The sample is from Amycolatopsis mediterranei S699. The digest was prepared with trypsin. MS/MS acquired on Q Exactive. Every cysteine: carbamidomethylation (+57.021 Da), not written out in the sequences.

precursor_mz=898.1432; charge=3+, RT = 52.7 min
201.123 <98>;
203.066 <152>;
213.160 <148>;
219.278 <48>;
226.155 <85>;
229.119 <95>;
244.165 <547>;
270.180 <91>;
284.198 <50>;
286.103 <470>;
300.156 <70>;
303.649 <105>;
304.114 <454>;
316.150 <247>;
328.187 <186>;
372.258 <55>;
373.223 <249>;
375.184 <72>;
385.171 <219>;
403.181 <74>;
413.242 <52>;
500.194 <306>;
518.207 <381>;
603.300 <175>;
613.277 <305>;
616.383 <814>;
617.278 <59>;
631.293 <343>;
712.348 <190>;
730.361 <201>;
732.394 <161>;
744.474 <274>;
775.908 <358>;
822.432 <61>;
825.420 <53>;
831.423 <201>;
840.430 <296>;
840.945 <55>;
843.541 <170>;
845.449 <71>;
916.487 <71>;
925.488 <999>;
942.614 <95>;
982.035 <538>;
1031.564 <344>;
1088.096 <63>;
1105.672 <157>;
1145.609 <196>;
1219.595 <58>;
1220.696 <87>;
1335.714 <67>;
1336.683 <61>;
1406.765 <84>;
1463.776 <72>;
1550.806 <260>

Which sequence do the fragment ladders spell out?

The uncharged mass of the precursor at m/z 898.1432 (3+) is 2691.408 Da.

From a start of water plus a proton (19.018), the y ions read from the C-terminal end:
y2 244.165: +225.147 = a gap, perhaps K + P
y3 372.258: +128.093 = K
y5 616.383: +244.125 = a gap, perhaps F + P, or L/I + M
y6 744.474: +128.091 = K
y7 843.541: +99.067 = V
y8 942.614: +99.073 = V
y9 1105.672: +163.058 = Y
y10 1220.696: +115.024 = D
y11 1335.714: +115.018 = D
y12 1406.765: +71.051 = A
y13 1463.776: +57.011 = G
y14 1550.806: +87.030 = S
From the final y ion to the full peptide (MH+): 1141.61 = a gap, left open

Start at 1.007 (a proton) and follow the b series from the N-terminus:
b2 203.066: +202.059 = a gap, perhaps A + M, or D + S
b3 304.114: +101.048 = T
b4 403.181: +99.067 = V
b5 518.207: +115.026 = D
b6 631.293: +113.086 = L/I
b7 730.361: +99.068 = V

b 730.361 plus y 1550.806 differs from the neutral mass plus two protons by 412.26 = a gap, left open

What the steps support is {202.059}TVDLV{412.26}SGADDYVVK{244.125}K{225.147}; they leave the rest open. Mass does not tell L from I, so L stands for either.

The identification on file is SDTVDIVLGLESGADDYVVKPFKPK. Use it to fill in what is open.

SD weighs 202.059, for the gap of 202.059.
LGLE weighs 412.232, for the gap of 412.26.
PF weighs 244.121, for the gap of 244.125.
PK weighs 225.148, for the gap of 225.147.
Peptide mass: 2691.401 Da (calculated).

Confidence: 0.99
Explained peaks: 244.17 y2 | 372.26 y3 | 616.38 y5 | 744.47 y6 | 843.54 y7 | 942.61 y8 | 1105.67 y9 | 1220.70 y10 | 1335.71 y11 | 1406.77 y12 | 1463.78 y13 | 732.39 y13(2+) | 1550.81 y14 | 775.91 y14(2+) | 840.43 y15(2+) | 925.49 y17(2+) | 982.04 y18(2+) | 1031.56 y19(2+) | 1088.10 y20(2+) | 1145.61 y21(2+) | 203.07 b2 | 304.11 b3 | 403.18 b4 | 518.21 b5 | 631.29 b6 | 730.36 b7 | 226.16 y2-H2O | 831.42 y15-H2O(2+) | 916.49 y17-H2O(2+) | 286.10 b3-H2O | 385.17 b4-H2O | 500.19 b5-H2O | 613.28 b6-H2O | 712.35 b7-H2O | 825.42 b8-H2O | 375.18 a4 | 603.30 a6 | 201.12 internal TV | 213.16 internal IV | 229.12 internal DI | 270.18 internal VLG | 284.20 internal LGL | 300.16 internal GLE | 316.15 internal DTV | 328.19 internal VDI | 373.22 internal KPF